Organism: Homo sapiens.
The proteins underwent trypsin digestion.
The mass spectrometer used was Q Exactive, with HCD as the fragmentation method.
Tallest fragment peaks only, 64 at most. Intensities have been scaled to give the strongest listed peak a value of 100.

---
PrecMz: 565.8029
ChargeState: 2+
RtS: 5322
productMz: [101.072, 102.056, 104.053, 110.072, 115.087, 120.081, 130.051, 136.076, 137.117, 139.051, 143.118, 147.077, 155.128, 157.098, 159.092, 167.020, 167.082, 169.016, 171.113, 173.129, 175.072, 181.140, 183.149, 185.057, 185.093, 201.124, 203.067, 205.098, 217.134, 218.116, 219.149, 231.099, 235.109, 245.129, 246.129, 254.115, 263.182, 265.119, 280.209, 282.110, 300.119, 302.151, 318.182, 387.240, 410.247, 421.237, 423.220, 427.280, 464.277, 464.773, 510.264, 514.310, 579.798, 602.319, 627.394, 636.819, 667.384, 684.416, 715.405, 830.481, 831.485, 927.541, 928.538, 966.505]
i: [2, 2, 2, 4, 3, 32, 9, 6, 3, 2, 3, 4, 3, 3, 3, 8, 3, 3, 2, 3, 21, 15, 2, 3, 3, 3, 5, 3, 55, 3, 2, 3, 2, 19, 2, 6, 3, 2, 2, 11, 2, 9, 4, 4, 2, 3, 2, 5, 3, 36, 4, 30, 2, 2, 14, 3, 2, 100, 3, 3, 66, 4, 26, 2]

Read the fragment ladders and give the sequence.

In neutral form, the 2+ precursor at m/z 565.8029 has a mass of 1129.591 Da.

From the C-terminus, the y series, with water plus one proton (19.018) as its origin:
y1 181.140: +162.122 = R(+6.02)
y2 280.209: +99.069 = V
y3 427.280: +147.071 = F
y4 514.310: +87.030 = S
y5 627.394: +113.084 = L/I
y6 684.416: +57.022 = G
y7 831.485: +147.069 = F
y8 928.538: +97.053 = P
The gap from the last y ion to the whole peptide (MH+) is 202.06, which corresponds to a mass that would fit A + M, or C + V, or D + S

b series from the N-terminal end, starting value H+ (1.007):
b2 203.067: +202.060 = a mass that would fit A + M, or C + V, or D + S
b3 300.119: +97.052 = P

Putting the steps together: <202.060>PFGLSFVR[Label:13C(6)]. This is not a full sequence. L stands for leucine or isoleucine, which have the same mass.

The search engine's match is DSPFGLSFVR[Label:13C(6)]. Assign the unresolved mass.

DS accounts for the 202.060 gap (calc. 202.059).
Total: 1129.586 Da calculated, 1129.591 Da from the precursor.

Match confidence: 99%
Marked peaks: 181.140 = y1, 280.209 = y2, 427.280 = y3, 514.310 = y4, 627.394 = y5, 684.416 = y6, 831.485 = y7, 928.538 = y8, 464.773 = y8++, 203.067 = b2, 300.119 = b3, 263.182 = y2-NH3, 410.247 = y3-NH3, 667.384 = y6-NH3, 185.057 = b2-H2O, 282.110 = b3-H2O, 175.072 = a2, 143.118 = internal GL-CO, 157.098 = internal SP-CO, 167.082 = internal SP-H2O, 171.113 = internal GL, 173.129 = internal LS-CO, 185.093 = internal SP, 201.124 = internal LS, 205.098 = internal FG, 217.134 = internal PF-CO, 235.109 = internal SF, 245.129 = internal PF, 302.151 = internal PFG, 318.182 = internal FGL, 120.081 = F immonium